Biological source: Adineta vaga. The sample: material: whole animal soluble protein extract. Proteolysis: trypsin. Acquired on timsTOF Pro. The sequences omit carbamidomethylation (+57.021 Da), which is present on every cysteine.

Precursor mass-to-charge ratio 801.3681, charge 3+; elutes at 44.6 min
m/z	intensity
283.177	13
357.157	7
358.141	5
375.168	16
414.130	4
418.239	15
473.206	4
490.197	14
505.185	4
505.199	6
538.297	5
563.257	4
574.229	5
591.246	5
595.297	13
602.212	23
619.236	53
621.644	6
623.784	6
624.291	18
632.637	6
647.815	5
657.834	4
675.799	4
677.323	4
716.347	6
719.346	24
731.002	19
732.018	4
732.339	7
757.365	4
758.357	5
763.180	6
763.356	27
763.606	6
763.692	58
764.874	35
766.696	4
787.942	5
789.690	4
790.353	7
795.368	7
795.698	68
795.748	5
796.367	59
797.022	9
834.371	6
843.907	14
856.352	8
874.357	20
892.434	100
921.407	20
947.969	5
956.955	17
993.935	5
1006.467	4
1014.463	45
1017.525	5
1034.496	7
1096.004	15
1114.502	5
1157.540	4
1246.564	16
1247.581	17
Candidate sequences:
1. NPYDEPSAPGKPEVSDWDKDR, confident
Formula: C104H152N28O38 | Explained intensity: 72% | Backbone bonds with an ion: 14 of 20 | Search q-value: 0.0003 | Residues whose order the peaks leave open: S7-A8, G10-K11, P12-V14, W17-D18, K19-D20
Fragment assignments: int. PGK 283.177, b3-H2O+ 357.157, b3-NH3+ 358.141, b3+ 375.168, y3+ 418.239, b4+ 490.197, int. PSAPGK 538.297, b5-NH3+ 602.212, b5+ 619.236, y10++ 623.784, y12++ 716.347, y5+ 719.346, y19+++ 731.002, b14-H2O++ 732.339, y20+++ 763.356, y20+++ 13C 763.692, y13++ 764.874, p-H2O+++ 795.368, p-NH3+++ 795.698, y6+ 834.371, y15++ 843.907, b8-H2O+ 856.352, b8+ 874.357, y16++ 892.434, y7+ 921.407, y17++ 956.955, y18++ 1014.463, y19++ 1096.004, b20++ 1114.502, y10+ 1246.564